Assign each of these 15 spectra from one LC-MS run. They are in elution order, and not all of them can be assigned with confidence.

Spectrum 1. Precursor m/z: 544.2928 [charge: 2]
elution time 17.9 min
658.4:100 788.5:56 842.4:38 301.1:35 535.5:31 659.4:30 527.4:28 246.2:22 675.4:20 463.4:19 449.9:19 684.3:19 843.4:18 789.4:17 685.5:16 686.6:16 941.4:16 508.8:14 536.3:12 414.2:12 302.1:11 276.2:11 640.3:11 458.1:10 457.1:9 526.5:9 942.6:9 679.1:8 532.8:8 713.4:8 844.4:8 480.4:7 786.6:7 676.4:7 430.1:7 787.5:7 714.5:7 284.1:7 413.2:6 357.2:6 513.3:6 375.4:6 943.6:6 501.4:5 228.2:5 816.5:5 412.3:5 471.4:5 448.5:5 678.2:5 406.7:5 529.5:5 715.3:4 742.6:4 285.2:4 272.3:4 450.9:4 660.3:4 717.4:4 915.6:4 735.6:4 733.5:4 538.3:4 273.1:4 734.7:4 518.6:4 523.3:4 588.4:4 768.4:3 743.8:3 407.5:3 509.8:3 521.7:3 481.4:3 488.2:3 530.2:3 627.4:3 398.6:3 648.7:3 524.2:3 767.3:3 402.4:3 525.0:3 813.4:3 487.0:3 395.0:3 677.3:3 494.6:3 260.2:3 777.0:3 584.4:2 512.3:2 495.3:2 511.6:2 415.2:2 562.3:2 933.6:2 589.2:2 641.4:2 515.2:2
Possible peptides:
* (+26)-AGFKPGEEVK	0.45
Labelled peaks:
- y6, 658.4
- b8, 842.4
- prec-18(2+), 535.5
- y6 M+1, 659.4
- b5, 527.4
- y2, 246.2
- b8 M+1, 843.4
- b9, 941.4
- b3, 302.1
- y6-18, 640.3
- b7, 713.4
- b3-18, 284.1
- b4-17, 413.2
- y2-18, 228.2
- b4-18, 412.3
- y7-18, 768.4
- y8, 933.6

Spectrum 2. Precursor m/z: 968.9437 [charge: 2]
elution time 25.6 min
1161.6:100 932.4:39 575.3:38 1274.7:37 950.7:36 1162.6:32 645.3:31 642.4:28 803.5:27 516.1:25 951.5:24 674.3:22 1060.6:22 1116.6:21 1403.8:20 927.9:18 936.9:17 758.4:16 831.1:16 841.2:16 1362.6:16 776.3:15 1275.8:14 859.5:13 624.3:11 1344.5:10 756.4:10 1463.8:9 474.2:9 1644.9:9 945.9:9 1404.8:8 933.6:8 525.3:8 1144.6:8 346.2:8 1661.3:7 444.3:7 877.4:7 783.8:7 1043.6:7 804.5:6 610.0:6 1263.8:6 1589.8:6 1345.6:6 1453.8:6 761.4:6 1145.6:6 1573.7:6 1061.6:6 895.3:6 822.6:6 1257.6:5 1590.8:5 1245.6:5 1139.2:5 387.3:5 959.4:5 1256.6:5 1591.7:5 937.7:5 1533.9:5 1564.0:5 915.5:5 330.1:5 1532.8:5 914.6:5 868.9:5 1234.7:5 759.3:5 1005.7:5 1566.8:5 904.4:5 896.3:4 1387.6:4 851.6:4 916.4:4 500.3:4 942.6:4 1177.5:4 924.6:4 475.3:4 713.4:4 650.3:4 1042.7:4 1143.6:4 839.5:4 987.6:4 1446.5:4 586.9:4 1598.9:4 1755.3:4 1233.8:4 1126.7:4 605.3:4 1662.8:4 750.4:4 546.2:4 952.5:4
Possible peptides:
* Q(deam)M(ox)AGEEITQEEVTQAQK	0.99
Bonds covered: 14 of 16 | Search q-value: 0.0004
Labelled peaks:
- y10, 1161.6
- y8, 932.4
- y5, 575.3
- y11, 1274.7
- y10 M+1, 1162.6
- b6-18, 645.3
- y7, 803.5
- b5-18, 516.1
- y6, 674.3
- y9, 1060.6
- b10-18, 1116.6
- y12, 1403.8
- b7-18, 758.4
- y15(2+), 831.1
- b12, 1362.6
- b7, 776.3
- y11 M+1, 1275.8
- b8-18, 859.5
- b12-18, 1344.5
- b13, 1463.8
- y4, 474.2
- b15-18, 1644.9
- y12 M+1, 1404.8
- y10-17, 1144.6
- y3, 346.2
- b8, 877.4
- y7 M+1, 804.5
- y14, 1589.8
- y10-17 M+1, 1145.6
- b14-18, 1573.7
- y9 M+1, 1061.6
- y11-17, 1257.6
- y14 M+1, 1590.8
- b11-18, 1245.6
- b4-18, 387.3
- y11-18, 1256.6
- y13 M+1, 1533.9
- y8-17, 915.5
- b3-18, 330.1
- y13, 1532.8
- y8-18, 914.6
- y9-18, 1042.7
- y10-18, 1143.6
- b13-17, 1446.5
- b15, 1662.8

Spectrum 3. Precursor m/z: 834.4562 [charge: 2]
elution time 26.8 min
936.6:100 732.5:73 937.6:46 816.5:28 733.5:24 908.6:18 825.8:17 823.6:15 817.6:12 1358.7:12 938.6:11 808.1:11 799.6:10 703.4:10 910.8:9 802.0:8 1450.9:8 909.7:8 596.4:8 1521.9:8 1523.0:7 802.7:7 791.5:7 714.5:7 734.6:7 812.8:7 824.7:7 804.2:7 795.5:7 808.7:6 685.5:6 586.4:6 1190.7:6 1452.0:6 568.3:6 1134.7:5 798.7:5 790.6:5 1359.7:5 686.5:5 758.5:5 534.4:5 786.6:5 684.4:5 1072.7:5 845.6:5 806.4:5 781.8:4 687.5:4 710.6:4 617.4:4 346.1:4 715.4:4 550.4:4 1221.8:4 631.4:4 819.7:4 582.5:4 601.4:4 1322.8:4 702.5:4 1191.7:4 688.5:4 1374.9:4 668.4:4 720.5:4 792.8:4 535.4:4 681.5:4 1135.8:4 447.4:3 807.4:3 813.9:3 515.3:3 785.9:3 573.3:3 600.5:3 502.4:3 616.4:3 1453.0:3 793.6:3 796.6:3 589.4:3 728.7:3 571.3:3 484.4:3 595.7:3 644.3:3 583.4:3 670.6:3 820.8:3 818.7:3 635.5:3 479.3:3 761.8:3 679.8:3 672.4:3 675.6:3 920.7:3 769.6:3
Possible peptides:
* (+26)-ARAAAENIIPTSTGAAK	0.70
Labelled peaks:
- b9, 936.6
- y8, 732.5
- b9 M+1, 937.6
- y8 M+1, 733.5
- a9, 908.6
- prec-18(2+), 825.8
- b8, 823.6
- b15, 1450.9
- b6, 596.4
- b16, 1521.9
- b16 M+1, 1523.0
- y8-18, 714.5
- b8 M+1, 824.7
- a8, 795.5
- b15 M+1, 1452.0
- b11, 1134.7
- y6, 534.4
- y11, 1072.7
- y9, 845.6
- b7, 710.6
- y7-18, 617.4
- b12, 1221.8
- b13, 1322.8
- b11 M+1, 1135.8
- y5, 447.4
- y7, 635.5

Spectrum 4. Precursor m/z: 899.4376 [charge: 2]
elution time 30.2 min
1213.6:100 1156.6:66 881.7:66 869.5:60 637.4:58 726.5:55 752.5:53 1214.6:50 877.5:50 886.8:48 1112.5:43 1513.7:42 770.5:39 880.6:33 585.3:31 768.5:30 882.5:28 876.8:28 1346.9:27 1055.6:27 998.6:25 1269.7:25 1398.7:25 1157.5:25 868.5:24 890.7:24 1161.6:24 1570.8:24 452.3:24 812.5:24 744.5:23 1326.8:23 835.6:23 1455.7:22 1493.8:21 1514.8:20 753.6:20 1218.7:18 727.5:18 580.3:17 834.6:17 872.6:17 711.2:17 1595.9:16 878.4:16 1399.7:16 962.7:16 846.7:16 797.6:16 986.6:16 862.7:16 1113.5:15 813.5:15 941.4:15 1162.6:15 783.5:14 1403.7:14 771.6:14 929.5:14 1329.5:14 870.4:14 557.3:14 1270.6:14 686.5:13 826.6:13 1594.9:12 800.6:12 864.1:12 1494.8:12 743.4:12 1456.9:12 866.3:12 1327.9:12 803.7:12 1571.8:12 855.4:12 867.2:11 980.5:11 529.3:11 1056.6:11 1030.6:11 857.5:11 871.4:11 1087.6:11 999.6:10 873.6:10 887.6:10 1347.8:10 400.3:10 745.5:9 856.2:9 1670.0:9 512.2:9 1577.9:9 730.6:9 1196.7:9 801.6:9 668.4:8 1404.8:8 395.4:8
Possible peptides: unidentified

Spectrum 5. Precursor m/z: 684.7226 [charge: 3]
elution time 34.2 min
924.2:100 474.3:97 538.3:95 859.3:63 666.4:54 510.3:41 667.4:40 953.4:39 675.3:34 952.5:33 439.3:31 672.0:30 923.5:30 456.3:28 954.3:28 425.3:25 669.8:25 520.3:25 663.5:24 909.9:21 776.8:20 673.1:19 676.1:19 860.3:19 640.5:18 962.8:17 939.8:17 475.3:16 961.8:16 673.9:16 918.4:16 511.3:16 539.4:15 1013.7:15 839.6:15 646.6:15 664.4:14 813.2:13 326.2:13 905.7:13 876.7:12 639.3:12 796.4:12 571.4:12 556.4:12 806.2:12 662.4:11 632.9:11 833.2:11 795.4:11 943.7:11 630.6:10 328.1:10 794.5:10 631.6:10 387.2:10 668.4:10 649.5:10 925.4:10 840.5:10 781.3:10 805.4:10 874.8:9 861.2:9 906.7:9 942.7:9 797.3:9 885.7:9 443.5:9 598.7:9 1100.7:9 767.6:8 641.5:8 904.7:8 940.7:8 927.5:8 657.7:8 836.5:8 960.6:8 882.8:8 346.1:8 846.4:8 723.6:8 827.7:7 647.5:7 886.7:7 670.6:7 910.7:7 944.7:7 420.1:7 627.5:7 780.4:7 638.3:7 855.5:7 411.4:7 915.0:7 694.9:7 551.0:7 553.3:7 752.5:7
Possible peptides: unassigned

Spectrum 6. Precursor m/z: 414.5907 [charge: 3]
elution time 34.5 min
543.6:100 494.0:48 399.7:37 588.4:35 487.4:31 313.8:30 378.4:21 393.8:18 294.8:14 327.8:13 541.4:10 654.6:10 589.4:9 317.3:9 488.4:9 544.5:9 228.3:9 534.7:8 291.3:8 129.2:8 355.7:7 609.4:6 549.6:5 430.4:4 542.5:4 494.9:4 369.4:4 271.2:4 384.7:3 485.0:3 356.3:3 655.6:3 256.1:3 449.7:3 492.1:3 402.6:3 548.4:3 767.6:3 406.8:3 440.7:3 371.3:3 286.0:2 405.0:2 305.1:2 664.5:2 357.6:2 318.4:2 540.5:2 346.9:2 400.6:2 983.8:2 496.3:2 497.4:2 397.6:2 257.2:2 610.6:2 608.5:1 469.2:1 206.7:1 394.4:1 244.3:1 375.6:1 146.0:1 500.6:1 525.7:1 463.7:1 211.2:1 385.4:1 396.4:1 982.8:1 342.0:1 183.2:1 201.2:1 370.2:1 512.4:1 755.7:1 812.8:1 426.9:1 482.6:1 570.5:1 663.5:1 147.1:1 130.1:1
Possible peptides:
* (cam)-VVREITGLGLK	0.85
Bonds covered: 8 of 10 | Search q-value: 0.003
Labelled peaks:
- y10(2+), 543.6
- y9(2+), 494.0
- y6, 588.4
- y5, 487.4
- b6(2+), 378.4
- y6(2+), 294.8
- b5(2+), 327.8
- b4, 541.4
- b5, 654.6
- y6 M+1, 589.4
- y3, 317.3
- y5 M+1, 488.4
- a2, 228.3
- y10-18(2+) or y10-17(2+), 534.7
- y4, 430.4
- b4 M+1, 542.5
- b6-18(2+), 369.4
- b4(2+), 271.2
- y9-18(2+), 485.0
- b5 M+1, 655.6
- b2, 256.1
- b10(2+), 548.4

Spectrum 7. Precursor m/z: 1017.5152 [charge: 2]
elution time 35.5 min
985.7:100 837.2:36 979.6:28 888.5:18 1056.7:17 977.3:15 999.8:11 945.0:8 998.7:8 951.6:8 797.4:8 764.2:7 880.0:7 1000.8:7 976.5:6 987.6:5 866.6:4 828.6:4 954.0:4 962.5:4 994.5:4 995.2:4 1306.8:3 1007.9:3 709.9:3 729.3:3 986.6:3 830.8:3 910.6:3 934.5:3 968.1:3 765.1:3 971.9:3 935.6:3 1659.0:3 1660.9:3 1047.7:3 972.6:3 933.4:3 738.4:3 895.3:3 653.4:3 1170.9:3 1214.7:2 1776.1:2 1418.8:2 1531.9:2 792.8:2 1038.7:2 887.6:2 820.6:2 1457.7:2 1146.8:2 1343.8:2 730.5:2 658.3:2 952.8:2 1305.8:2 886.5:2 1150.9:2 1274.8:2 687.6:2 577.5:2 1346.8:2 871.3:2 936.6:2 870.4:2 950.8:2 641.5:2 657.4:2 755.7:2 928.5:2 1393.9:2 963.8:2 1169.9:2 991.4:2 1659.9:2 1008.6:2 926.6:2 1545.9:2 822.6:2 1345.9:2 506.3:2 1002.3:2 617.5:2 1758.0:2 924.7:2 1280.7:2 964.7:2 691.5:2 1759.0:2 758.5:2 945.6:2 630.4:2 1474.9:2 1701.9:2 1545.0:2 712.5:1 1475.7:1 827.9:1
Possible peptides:
* M(ox)VDGIRSLVNLQ(deam)NNSQTK	0.90
* M(ox)VDGIRSLVNLQN(deam)NSQTK	0.05
The peaks do not settle the modification site.
Bonds covered: 8 of 17 | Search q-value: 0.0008
Labelled peaks for the first candidate:
- y15(2+), 837.2
- b8, 888.5
- b9, 987.6
- b15, 1659.0
- y9, 1047.7
- y8, 933.4
- b11, 1214.7
- b13, 1457.7
- y10, 1146.8
- b12, 1343.8
- b15 M+1, 1659.9

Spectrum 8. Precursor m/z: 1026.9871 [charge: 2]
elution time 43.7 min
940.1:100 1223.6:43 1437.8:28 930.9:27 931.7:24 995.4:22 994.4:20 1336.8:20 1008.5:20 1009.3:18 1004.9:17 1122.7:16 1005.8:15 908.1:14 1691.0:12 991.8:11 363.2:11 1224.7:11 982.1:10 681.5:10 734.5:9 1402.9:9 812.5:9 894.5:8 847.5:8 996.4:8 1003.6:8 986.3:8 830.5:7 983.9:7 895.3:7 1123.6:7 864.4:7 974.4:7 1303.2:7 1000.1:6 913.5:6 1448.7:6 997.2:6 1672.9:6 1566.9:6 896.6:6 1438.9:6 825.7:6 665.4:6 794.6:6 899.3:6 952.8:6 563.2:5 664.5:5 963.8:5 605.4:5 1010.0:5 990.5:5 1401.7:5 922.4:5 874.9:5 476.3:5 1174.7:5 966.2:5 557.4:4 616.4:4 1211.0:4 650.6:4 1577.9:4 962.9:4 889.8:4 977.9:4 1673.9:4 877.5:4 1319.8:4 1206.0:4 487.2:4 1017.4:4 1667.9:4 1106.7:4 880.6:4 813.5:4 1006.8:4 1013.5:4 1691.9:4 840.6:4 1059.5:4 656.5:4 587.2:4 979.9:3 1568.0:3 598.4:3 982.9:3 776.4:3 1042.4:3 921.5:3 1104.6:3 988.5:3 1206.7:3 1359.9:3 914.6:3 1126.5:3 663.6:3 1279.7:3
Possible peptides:
* SSPNTETLTQM(ox)IEEISQ(deam)K	0.95
Bonds covered: 13 of 17 | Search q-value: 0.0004
Labelled peaks:
- y16(2+), 940.1
- y10, 1223.6
- y12, 1437.8
- y8, 994.4
- y11, 1336.8
- y9, 1122.7
- b15, 1691.0
- y3, 363.2
- y10 M+1, 1224.7
- y6, 734.5
- b8-18, 812.5
- y7, 847.5
- y9 M+1, 1123.6
- b9-18, 913.5
- b13, 1448.7
- b15-18, 1672.9
- y13, 1566.9
- y12 M+1, 1438.9
- y5, 605.4
- y4, 476.3
- b6, 616.4
- b14, 1577.9
- b5, 487.2
- y14, 1667.9
- b15 M+1, 1691.9
- b10, 1059.5
- y13 M+1, 1568.0
- b6-18, 598.4
- y9-18, 1104.6

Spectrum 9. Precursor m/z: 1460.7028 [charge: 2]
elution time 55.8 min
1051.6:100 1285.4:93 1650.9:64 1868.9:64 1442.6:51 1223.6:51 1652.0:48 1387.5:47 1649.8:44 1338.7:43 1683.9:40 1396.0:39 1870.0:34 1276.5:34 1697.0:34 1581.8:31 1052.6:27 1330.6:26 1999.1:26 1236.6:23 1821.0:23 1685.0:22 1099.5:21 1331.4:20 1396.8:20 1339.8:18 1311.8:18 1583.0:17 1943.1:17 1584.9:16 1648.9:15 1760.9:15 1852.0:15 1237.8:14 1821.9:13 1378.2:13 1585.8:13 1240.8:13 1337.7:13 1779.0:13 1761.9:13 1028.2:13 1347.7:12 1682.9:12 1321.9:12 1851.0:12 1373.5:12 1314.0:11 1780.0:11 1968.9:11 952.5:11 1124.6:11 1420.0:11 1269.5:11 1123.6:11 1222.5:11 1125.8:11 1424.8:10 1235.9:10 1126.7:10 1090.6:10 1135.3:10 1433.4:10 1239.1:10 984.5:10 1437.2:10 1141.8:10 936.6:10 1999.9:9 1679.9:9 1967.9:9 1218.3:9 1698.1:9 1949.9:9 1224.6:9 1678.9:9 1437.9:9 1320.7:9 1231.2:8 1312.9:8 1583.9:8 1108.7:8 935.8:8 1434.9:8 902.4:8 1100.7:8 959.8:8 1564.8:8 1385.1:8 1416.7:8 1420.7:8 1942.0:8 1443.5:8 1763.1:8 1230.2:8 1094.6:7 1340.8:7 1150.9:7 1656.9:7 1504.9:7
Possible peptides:
* GFGFIEREN(deam)GDDVFVHFSAIQSDGFK as its M+1 isotope	0.65
Labelled peaks:
- b9, 1051.6
- b23(2+), 1285.4
- y17, 1868.9
- b11, 1223.6
- b25(2+), 1387.5
- b12, 1338.7
- b15, 1683.9
- y17 M+1, 1870.0
- y15, 1697.0
- y14, 1581.8
- b9 M+1, 1052.6
- y11, 1236.6
- b16, 1821.0
- b15 M+1, 1685.0
- b12 M+1, 1339.8
- y14 M+1, 1583.0
- b14, 1584.9
- y11 M+1, 1237.8
- b16 M+1, 1821.9
- b14 M+1, 1585.8
- y17-18, 1851.0
- b17 M+1, 1968.9
- y9, 952.5
- b10-18, 1090.6
- y20(2+), 1135.3
- b8, 936.6
- b17, 1967.9
- y15 M+1, 1698.1
- b11 M+1, 1224.6
- y15-18, 1678.9
- b12-18 or y23-18(2+), 1320.7
- b10, 1108.7
- y14-17, 1564.8
- b13-17, 1420.7

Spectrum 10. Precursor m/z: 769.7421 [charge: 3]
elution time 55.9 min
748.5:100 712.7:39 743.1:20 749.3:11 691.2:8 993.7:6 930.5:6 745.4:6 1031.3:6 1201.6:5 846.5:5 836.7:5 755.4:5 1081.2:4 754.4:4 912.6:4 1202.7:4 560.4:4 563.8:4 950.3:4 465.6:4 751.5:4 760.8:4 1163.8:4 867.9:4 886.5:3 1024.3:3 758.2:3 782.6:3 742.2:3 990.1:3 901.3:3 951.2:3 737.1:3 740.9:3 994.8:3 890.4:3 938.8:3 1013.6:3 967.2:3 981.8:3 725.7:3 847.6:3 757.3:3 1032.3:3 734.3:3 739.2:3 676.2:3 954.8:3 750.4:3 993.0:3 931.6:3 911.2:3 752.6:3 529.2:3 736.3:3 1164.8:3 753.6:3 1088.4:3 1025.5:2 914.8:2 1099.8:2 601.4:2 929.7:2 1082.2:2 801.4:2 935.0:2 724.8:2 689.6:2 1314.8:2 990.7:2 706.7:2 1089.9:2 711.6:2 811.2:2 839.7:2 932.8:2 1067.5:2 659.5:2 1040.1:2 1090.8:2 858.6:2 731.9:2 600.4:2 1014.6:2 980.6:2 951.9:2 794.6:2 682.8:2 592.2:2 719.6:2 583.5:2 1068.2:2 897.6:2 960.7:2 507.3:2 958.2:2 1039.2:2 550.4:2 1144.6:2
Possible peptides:
* (cam)-DRAEASNETIGLFGLLRM(ox)LK	0.45
* D(cam)RAEASNETIGLFGLLRM(ox)LK	0.35
* DRAE(cam)ASNETIGLFGLLRM(ox)LK	0.05
The peaks do not settle the modification site.
Labelled peaks for the first candidate:
- y19(3+), 712.7
- y8, 993.7
- b8, 930.5
- b11, 1201.6
- y7, 846.5
- b11 M+1, 1202.7
- y10, 1163.8
- y8 M+1, 994.8
- y7 M+1, 847.6
- b8 M+1, 931.6
- y10 M+1, 1164.8
- b7, 801.4
- b12, 1314.8
- b10, 1144.6

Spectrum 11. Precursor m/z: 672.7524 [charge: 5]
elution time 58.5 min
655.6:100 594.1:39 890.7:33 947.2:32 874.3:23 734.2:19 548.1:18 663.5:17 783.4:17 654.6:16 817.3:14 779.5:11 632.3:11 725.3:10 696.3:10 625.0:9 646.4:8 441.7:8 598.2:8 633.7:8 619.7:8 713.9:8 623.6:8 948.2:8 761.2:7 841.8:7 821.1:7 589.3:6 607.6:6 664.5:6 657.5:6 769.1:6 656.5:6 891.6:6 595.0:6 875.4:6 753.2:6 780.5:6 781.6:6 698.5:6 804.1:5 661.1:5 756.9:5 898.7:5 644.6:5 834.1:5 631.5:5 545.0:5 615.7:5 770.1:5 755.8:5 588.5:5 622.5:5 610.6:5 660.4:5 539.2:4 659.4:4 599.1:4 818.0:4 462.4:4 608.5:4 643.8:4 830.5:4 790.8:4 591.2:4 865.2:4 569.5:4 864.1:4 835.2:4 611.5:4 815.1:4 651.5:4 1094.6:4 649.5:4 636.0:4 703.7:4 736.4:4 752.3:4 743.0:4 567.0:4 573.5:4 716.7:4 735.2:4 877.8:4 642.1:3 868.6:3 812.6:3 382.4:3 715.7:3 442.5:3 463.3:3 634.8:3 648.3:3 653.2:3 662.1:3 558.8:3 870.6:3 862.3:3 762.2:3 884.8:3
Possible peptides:
* IIEEN(deam)HTKPEDVVQM(ox)LLSATPDLHAVFPAK	0.45
* IIEENHTKPEDVVQM(ox)LLSATPDLHAVFPAK as its M+1 isotope	0.40
The extra dalton could be deamidation or an isotope peak.
Labelled peaks for the first candidate:
- b15(2+), 890.7
- b16(2+), 947.2
- y14(2+), 734.2
- y10(2+), 548.1
- b11(2+), 654.6
- b14(2+), 817.3
- y6, 632.3
- y8(2+), 441.7
- y11(2+), 598.2
- y4, 462.4
- y10, 1094.6

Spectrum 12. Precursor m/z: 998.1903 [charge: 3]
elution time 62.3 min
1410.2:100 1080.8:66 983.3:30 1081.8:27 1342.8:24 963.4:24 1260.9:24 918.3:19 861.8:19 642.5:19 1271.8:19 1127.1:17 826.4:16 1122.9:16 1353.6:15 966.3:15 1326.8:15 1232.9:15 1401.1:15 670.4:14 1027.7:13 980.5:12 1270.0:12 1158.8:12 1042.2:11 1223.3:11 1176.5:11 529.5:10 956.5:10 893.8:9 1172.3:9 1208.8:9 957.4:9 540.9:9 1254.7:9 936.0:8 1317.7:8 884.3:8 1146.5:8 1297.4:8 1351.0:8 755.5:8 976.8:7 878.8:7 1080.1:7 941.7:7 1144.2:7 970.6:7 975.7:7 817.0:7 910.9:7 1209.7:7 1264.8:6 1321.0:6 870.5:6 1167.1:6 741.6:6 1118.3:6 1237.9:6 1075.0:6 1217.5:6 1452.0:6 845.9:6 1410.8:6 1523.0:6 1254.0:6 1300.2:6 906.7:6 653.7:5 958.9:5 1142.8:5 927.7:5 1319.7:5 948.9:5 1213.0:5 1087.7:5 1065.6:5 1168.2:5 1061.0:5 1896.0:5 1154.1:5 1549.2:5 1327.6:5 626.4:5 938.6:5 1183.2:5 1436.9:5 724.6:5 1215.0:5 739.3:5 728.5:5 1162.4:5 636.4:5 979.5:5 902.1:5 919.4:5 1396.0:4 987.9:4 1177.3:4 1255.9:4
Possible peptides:
* NNILSQASQAMLAQANQQ(deam)PQNVLQLLR	0.35
* NNILSQASQAMLAQAN(deam)QQPQNVLQLLR	0.30
* NNILSQASQAMLAQANQ(deam)QPQNVLQLLR	0.25
* NNILSQASQAMLAQ(deam)ANQQPQNVLQLLR	0.05
The peaks do not settle the modification site.
Labelled peaks for the first candidate:
- b26(2+), 1410.2
- y9, 1080.8
- y9 M+1, 1081.8
- b13, 1342.8
- y23-18(2+), 1260.9
- y16(2+), 918.3
- y15(2+), 861.8
- y5, 642.5
- b12, 1271.8
- y14(2+), 826.4
- b25(2+), 1353.6
- b23(2+), 1232.9
- b26-18(2+), 1401.1
- b6, 670.4
- b10, 1027.7
- y23(2+), 1270.0
- b11, 1158.8
- b22(2+), 1176.5
- y4, 529.5
- b9, 956.5
- y9(2+), 540.9
- b12-17, 1254.7
- y12, 1452.0
- y13, 1523.0
- b9-18, 938.6
- y21(2+), 1162.4
- b12-17 M+1, 1255.9

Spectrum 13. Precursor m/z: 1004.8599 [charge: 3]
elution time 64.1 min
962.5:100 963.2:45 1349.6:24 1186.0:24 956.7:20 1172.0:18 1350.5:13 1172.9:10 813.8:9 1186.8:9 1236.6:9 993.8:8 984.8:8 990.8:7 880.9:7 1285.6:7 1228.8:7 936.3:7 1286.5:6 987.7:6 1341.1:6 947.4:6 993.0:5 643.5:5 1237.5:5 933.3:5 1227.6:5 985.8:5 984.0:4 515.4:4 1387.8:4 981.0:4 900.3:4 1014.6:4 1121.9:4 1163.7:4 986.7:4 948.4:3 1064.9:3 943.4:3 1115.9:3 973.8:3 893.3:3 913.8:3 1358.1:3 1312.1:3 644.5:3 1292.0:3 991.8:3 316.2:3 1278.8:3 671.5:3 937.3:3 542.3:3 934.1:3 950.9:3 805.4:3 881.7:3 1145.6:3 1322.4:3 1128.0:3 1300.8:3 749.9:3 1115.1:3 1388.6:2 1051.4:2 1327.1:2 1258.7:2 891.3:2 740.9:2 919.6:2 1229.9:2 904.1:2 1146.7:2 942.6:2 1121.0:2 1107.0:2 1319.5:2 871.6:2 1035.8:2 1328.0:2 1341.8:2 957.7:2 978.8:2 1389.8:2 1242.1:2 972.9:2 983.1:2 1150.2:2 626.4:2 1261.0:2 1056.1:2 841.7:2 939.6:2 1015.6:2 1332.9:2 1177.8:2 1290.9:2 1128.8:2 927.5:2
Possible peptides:
* (fo)-MRPEEITEMIEQLRTGAINELRVQK	0.85
Bonds covered: 10 of 24 | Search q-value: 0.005
Labelled peaks:
- b16-18(2+), 963.2
- y23(2+), 1349.6
- b20(2+), 1186.0
- y20(2+), 1172.0
- y14(2+), 813.8
- y21(2+), 1236.6
- y11, 1228.8
- y5, 643.5
- b11, 1387.8
- b8, 1014.6
- y5 M+1, 644.5
- b2, 316.2
- b4, 542.3
- y22(2+), 1300.8
- y19(2+), 1115.1
- b11 M+1, 1388.6
- b10, 1258.7
- y11 M+1, 1229.9
- b8 M+1, 1015.6

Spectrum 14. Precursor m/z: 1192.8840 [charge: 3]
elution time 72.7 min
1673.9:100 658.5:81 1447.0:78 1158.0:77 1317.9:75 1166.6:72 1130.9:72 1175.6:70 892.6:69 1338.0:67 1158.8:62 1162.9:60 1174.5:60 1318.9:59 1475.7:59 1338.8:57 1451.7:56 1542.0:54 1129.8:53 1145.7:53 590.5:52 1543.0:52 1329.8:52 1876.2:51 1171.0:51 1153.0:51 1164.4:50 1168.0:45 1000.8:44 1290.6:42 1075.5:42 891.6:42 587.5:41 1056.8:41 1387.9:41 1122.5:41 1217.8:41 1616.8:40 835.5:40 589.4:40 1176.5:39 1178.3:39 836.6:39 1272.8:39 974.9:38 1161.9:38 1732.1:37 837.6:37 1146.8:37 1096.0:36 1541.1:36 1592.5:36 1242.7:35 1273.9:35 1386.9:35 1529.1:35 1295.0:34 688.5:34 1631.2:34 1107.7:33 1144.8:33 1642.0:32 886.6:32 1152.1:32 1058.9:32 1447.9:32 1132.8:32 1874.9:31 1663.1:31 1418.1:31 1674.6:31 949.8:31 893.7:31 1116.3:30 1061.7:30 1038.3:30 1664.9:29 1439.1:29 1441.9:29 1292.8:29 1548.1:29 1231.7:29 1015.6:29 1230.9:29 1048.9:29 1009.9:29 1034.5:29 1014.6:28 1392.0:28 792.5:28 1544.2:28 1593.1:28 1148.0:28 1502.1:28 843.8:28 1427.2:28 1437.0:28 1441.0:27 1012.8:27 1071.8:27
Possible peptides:
* MSDLLQDVNQQ(deam)LDQTAN(deam)TLESTDQDIANQIRG	0.10
* MSDLLQDVNQQ(deam)LDQTANTLESTDQ(deam)DIANQIRG	0.10
* MSDLLQDVN(deam)QQLDQTAN(deam)TLESTDQDIANQIRG	0.10
* MSDLLQDVNQ(deam)QLDQTAN(deam)TLESTDQDIANQIRG	0.10
The peaks do not settle the modification site.
Labelled peaks for the first candidate:
- y6, 658.5
- y13, 1447.0
- y12, 1317.9
- b20(2+), 1130.9
- b21(2+), 1174.5
- y12 M+1, 1318.9
- y10, 1129.8
- y21(2+), 1153.0
- y5, 587.5
- y25(2+), 1387.9
- b29(2+), 1616.8
- y18(2+), 974.9
- b12, 1386.9
- b6, 688.5
- b10, 1144.8
- y8, 886.6
- y13 M+1, 1447.9
- y11, 1230.9
- b18(2+), 1009.9
- y9, 1014.6
- b13, 1502.1

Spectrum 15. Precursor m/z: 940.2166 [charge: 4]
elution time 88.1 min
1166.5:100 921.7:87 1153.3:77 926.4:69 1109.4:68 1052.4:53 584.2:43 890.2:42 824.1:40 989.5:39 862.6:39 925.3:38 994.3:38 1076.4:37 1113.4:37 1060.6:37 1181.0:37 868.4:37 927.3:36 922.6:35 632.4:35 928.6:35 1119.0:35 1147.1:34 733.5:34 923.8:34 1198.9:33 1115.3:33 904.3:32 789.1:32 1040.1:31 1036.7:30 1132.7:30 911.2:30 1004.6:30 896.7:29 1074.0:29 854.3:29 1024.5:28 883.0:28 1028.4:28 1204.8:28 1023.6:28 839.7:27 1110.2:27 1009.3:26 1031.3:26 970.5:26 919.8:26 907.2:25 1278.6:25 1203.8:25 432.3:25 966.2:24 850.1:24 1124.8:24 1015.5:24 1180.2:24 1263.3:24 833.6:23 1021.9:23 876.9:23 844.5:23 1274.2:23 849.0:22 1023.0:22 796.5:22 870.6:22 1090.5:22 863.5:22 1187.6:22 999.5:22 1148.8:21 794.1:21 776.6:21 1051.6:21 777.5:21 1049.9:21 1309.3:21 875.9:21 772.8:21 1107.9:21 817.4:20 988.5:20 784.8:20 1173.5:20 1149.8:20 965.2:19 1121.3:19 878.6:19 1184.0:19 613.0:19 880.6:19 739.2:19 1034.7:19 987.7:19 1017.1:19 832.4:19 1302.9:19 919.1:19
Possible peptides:
* DGQTEM(ox)VAVSGGFVEVRPDHVTILAQAAETAEGIDK as its M+1 isotope	0.50
Labelled peaks:
- y33(3+), 1153.3
- b17(2+), 890.2
- y8, 862.6
- y31(3+), 1076.4
- y6, 632.4
- y7, 733.5
- y11, 1132.7
- y10, 1004.6
- b13-17, 1278.6
- y12, 1203.8
- y4, 432.3
- y8 M+1, 863.5
- b10, 1034.7

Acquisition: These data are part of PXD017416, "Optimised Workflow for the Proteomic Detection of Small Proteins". The analysed material came from Bacillus subtilis subsp. subtilis str. 168. Experimental condition: strain: 168 trp+; material: cells (intracellular proteins); extract: Lys-C digest; method: LTQ Orbitrap Elite, CID. Fragmentation used: CID. The fragment scans are low resolution (about ±0.5 m/z).